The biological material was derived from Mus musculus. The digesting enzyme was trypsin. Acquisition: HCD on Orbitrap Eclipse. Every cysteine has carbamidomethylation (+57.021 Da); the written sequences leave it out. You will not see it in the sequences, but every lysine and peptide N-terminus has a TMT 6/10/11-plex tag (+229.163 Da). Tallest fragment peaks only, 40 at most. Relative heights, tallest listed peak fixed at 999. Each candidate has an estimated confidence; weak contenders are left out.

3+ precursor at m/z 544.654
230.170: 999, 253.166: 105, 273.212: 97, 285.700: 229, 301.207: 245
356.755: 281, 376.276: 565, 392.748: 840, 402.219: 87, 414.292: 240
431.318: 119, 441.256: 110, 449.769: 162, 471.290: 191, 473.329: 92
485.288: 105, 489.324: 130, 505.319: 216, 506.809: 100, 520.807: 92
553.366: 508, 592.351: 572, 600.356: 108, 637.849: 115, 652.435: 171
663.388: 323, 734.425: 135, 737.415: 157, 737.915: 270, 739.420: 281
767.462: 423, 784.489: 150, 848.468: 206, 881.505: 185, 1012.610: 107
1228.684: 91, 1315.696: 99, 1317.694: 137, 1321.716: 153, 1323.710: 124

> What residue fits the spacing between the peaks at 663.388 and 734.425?
The step is 71.037; alanine (A) has residue mass 71.037 and matches it.

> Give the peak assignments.
y1 +K (376.276), y2 +E (505.319), y2^2 (253.166), y3 +S (592.351), y4 +A (663.388), y5 +A (734.425), y6 +N (848.468), b1 +A (301.207), b2 +L (414.292), b3^2 +R (285.700), b5 +VD (784.489), b5^2 (392.748), b6^2 +N (449.769), b7^2 +A (485.288), b8^2 +A (520.807), b3-NH3 (553.366), b4-NH3 (652.435), b5-NH3 (767.462), b6-NH3 (881.505), b6-NH3^2 (441.256), a1 (273.212), intact tag (230.170)

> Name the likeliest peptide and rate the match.
1) ALRVDNAASEK, probability 0.99

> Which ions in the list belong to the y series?
y1, y2, y3, y4, y5 and y6.

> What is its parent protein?
Cleavage stimulation factor subunit 2 (Cstf2, Q8BIQ5), residues 86 to 96; it is shared, with other genes numbering 1.

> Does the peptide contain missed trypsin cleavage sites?
Missed cleavage count: 1; located after R3.